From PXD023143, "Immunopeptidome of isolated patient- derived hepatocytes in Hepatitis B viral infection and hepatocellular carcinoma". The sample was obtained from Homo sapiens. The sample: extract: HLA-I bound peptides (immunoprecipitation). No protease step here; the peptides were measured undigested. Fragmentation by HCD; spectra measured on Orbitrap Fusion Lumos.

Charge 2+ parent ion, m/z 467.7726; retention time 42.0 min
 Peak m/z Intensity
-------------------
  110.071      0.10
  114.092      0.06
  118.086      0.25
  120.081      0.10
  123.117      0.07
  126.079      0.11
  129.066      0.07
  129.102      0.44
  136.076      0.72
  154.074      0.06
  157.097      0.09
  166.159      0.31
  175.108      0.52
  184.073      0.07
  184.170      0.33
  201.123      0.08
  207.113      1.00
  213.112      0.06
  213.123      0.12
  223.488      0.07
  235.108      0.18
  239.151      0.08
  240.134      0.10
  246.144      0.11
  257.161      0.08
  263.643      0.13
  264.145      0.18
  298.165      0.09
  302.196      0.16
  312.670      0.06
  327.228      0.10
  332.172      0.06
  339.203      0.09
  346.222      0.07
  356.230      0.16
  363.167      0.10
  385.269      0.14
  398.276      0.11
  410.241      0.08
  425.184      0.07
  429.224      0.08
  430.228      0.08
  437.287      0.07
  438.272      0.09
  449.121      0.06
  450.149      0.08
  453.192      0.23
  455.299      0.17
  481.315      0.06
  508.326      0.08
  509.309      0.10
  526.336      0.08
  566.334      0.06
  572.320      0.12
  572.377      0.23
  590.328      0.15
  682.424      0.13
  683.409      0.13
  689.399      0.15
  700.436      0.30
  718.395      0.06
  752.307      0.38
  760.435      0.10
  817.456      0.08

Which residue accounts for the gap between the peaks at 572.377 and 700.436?
The interval measures 128.059 and matches glutamine (Q), residue mass 128.059.

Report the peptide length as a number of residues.
A total of 9 residues.

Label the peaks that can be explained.
y1 118.09, y2 175.11, y3 246.14, y6 572.38, y7 700.44, b2 235.11, b3 363.17, b5 590.33, b6 689.40, b7 760.44, b8 817.46, y2-18 157.10, y7-17 683.41, b5-18 572.32, a2 207.11, int(AG) 129.07, int(QK) 257.16, int(QKV) 356.23, int(KVVA) 398.28, int(QKVV) 455.30, Imm-Y 136.08

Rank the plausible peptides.
AYQKVVAGV (confidence 99%)